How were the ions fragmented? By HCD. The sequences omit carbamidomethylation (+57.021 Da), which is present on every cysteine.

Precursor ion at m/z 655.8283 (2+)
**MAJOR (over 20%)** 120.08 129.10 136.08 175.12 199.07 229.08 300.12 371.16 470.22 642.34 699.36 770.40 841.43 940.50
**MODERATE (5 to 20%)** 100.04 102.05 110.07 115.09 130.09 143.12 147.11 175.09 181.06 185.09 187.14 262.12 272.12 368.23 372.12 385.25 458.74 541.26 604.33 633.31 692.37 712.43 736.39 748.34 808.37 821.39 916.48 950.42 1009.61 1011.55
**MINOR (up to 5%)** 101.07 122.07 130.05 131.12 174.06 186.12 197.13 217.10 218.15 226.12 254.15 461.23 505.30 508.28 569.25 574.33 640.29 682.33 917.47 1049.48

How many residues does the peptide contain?
The peptide has 13 residues.

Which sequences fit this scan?
1. [Acetyl]-GEAAVAAGPCPLR - 99%

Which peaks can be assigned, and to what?
100.04  b1
102.05  imm E
175.12  y1
226.12  internal AGP
229.08  b2
272.12  a3
300.12  b3
368.23  y3-NH3
371.16  b4
385.25  y3
470.22  b5
541.26  b6
642.34  y5
682.33  y6-NH3
699.36  y6
770.40  y7
841.43  y8
940.50  y9